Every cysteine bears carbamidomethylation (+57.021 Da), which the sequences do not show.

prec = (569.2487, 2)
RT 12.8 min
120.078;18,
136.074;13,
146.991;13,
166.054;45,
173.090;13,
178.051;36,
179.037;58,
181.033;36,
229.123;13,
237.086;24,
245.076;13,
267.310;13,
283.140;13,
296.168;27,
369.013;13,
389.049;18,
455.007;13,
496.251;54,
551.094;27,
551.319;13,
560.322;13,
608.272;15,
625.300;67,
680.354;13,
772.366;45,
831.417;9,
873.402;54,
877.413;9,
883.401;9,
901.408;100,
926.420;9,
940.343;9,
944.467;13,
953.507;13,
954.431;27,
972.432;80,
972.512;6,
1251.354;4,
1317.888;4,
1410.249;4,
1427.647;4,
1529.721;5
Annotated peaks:
166.054 y1
237.086 y2
496.251 b4
625.300 b5
772.366 b6
901.408 b7
972.432 b8
608.272 b5-NH3
883.401 b7-H2O
954.431 b8-H2O
245.076 int. DE
120.078 imm(F)
Proposed sequence: [Gln->pyro-Glu]-QRIDEFEAM[Oxidation]
Est. probability: 0.99
Other contenders: none found
PTMs: cyclisation to pyroglutamate on the N-terminus and oxidation on M9; Formula: C48H72N12O18S; Theoretical neutral mass: 1136.4808 Da; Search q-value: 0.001

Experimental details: Material from Mus musculus was analysed. The sample: material: tandem affinity purification eluate from stable cell line lysate. Enzyme: trypsin. Acquisition instrument: TripleTOF 5600.